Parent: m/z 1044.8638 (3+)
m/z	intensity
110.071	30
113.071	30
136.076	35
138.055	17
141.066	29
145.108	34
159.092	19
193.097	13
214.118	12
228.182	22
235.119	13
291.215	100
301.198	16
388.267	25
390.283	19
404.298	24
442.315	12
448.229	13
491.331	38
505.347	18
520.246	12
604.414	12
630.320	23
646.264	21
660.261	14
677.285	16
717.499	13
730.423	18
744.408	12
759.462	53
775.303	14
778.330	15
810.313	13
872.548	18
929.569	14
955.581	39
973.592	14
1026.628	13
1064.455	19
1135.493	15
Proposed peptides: {"[iTRAQ4plex]-WGC[Carbamidomethyl]ETTGQAYWK[iTRAQ4plex]PSSSWDLISLK[iTRAQ4plex]": "90%"}
Mods: an iTRAQ 4-plex tag on the N-terminus, carbamidomethylation on C3, an iTRAQ 4-plex tag on K12 and an iTRAQ 4-plex tag on K23
Fragment matches: Y immonium at 136.076; whole tag at 145.108; W immonium at 159.092; y1 at 291.215; y2 at 404.298; y3 at 491.331; a3 at 520.246; y4 at 604.414; internal-PSSSWD at 660.261; b4 at 677.285; y5 at 717.499; b5 at 778.330; b8 at 1064.455; b9 at 1135.493

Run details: organism=Mus musculus. Sample conditions: material: sperm; itraq mix: Cmtm4 knockout and wild type. enzyme=trypsin. For these measurements the instrument was Q Exactive.